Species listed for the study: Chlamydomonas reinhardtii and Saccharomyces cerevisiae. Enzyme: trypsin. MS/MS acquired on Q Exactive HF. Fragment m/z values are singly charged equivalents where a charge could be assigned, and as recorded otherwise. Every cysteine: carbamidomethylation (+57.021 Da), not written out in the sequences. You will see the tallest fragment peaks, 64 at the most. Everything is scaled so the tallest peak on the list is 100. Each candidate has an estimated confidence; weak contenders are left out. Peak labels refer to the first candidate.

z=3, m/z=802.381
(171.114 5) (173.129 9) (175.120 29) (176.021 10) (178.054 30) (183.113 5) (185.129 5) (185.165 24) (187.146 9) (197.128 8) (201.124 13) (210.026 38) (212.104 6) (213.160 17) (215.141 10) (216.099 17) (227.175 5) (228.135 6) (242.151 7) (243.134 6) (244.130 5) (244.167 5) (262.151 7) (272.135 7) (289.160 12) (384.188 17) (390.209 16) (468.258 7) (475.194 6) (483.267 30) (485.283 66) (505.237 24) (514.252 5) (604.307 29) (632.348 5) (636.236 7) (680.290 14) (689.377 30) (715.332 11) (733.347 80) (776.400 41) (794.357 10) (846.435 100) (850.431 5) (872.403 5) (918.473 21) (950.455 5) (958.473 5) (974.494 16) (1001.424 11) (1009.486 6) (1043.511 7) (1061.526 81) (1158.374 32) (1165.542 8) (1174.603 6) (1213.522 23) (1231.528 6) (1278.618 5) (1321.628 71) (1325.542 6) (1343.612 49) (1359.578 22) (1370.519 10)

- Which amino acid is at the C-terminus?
  R (arginine).

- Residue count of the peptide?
  22 residues.

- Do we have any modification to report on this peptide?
  The answer is no.

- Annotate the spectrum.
  846.44 = y7, 1061.53 = y9, 733.35 = y6, 175.12 = y1, 604.31 = y5, 505.24 = y4, 185.17 = a2, 1213.52 = b12-H2O, 213.16 = b2, 216.10 = internal SQ, 974.49 = y8, 390.21 = y3, 201.12 = internal IS, 715.33 = y6-H2O, 215.14 = internal TI, 173.13 = internal IS-CO, 187.15 = internal TI-CO, 197.13 = internal TI-H2O, 242.15 = internal QL, 1043.51 = y9-H2O, 262.15 = y2, 243.13 = internal LE, 1231.53 = b12, 1174.60 = y10, 183.11 = internal IS-H2O, 514.25 = b5, 872.40 = b9

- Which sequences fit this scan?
  VLEGDAGTEEETISQLEVDQSR (near certain)

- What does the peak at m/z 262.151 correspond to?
  The annotation at m/z 262.151 is y2, which stands for the last 2 residues (SR), charge 1+.

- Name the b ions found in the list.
  b2, b5, b9 and b12.

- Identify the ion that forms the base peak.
  m/z: 846.435 | Ion: y7 | Description: the last 7 residues (LEVDQSR), charge 1+